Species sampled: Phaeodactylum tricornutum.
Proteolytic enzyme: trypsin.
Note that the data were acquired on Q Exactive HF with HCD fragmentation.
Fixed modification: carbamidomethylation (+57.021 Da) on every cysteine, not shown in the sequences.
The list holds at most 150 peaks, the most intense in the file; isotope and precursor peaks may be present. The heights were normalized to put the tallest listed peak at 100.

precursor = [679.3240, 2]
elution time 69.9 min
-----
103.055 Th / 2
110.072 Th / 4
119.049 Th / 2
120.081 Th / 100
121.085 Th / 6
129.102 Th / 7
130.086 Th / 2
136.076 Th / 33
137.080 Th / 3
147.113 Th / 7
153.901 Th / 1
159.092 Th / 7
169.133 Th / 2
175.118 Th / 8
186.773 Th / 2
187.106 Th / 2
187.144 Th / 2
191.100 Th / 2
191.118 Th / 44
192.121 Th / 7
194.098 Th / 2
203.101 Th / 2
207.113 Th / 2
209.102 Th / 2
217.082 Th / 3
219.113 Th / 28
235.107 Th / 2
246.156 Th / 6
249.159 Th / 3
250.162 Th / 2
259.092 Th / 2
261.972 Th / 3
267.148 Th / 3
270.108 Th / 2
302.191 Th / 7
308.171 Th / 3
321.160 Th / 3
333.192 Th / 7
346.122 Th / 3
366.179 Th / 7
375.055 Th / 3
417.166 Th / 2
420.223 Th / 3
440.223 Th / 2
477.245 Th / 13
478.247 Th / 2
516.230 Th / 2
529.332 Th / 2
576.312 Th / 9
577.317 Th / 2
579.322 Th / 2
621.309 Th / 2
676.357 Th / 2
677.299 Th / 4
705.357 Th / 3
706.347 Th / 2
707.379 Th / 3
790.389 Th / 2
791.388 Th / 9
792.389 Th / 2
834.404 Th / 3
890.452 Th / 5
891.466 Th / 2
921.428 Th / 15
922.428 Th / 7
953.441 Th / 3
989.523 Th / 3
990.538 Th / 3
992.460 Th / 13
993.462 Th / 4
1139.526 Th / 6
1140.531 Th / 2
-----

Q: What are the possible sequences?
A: {"AFFASEEVGSWK": "99%"}

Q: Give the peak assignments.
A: imm F 120.081; imm F 13C 121.085; y1-H2O 129.102; y1-NH3 130.086; y1 147.113; imm W 159.092; a2 191.118; a2 13C 192.121; int SE 217.082; b2 219.113; int EE 259.092; y2 333.192; int SEE 346.122; b3 366.179; y3 420.223; y4 477.245; y4 13C 478.247; y5 576.312; y5 13C 577.317; y6 705.357; y7 834.404; y8 921.428; y8 13C 922.428; y9 992.460; y9 13C 993.462; y10 1139.526; y10 13C 1140.531

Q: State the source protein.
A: Uncharacterized protein (PTTT1_LOCUS26527, A0A8J9SND8), residues 118 to 129.